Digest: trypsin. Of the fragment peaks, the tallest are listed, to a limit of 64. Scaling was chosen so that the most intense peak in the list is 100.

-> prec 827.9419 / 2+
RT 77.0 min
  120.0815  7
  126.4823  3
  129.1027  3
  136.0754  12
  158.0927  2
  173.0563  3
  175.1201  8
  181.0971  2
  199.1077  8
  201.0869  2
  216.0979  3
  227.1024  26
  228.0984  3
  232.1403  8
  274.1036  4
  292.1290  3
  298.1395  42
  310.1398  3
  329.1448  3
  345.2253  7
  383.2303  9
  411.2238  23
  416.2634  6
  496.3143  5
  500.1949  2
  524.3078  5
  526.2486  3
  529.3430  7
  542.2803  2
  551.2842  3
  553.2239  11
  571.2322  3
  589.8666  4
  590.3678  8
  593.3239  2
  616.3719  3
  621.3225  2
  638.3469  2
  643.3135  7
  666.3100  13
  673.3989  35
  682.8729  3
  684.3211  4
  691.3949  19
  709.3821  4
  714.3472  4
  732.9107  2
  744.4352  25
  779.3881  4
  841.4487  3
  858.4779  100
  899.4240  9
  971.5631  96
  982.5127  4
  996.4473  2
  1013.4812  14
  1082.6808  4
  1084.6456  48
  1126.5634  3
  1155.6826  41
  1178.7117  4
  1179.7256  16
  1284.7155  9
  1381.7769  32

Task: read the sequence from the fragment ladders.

Precursor at m/z 827.9419 and 2+, hence neutral mass 1653.869 Da.

y series, C-terminal residue first, counted from water plus a proton (19.018):
y1 175.1201: +156.1023 = R
y2 232.1403: +57.0202 = G
y3 345.2253: +113.0850 = L/I
y4 416.2634: +71.0381 = A
y5 529.3430: +113.0796 = L/I
y6 616.3719: +87.0289 = S
y7 673.3989: +57.0270 = G
y8 744.4352: +71.0363 = A
y9 858.4779: +114.0427 = N
y10 971.5631: +113.0852 = L/I
y11 1084.6456: +113.0825 = L/I
y12 1155.6826: +71.0370 = A
y13 1284.7155: +129.0329 = E
y14 1381.7769: +97.0614 = P
From: last y ion; to: whole peptide (MH+); difference: 273.10 = perhaps C(+57.02) + L/I, or S + W (order unknown)

With a proton (1.007) as the starting point, the b ladder from the N-terminus reads:
b2 173.0563: +172.0490 = perhaps D + G (order unknown)
b3 274.1036: +101.0473 = T
b5 500.1949: +226.0913 = perhaps E + P (order unknown)
b6 571.2322: +71.0373 = A
b7 684.3211: +113.0889 = L/I

Putting the steps together: [172.0490]TPEALLNAGSLALGR. This is not a full sequence. L stands for leucine or isoleucine, which have the same mass.

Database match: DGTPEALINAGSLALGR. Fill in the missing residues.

172.0490: DG, 172.048 by calculation
Calculated mass 1653.869 Da; observed 1653.869 Da.

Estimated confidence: 0.99
Peak assignments: 858.4779: y9; 971.5631: y10; 1084.6456: y11; 298.1395: int. PEA; 1155.6826: y12; 673.3989: y7; 1381.7769: y14; 227.1024: int. PE; 744.4352: y8; 411.2238: int. PEAL; 691.3949: y14²⁺; 666.3100: b7-H2O; 553.2239: b6-H2O; 1284.7155: y13; 232.1403: y2; 199.1077: int. TP; 175.1201: y1; 345.2253: y3; 529.3430: y5; 416.2634: y4; 524.3078: int. PEALI; 274.1036: b3; 684.3211: b7; 779.3881: b8-H2O; 571.2322: b6; 616.3719: y6; 841.4487: y9-NH3; 173.0563: b2; 216.0979: int. AGS; 682.8729: y14-NH3²⁺; 201.0869: int. EA; 638.3469: int. PEALIN; 500.1949: b5; 181.0971: int. TP-H2O; 732.9107: y15-H2O²⁺; 158.0927: y1-NH3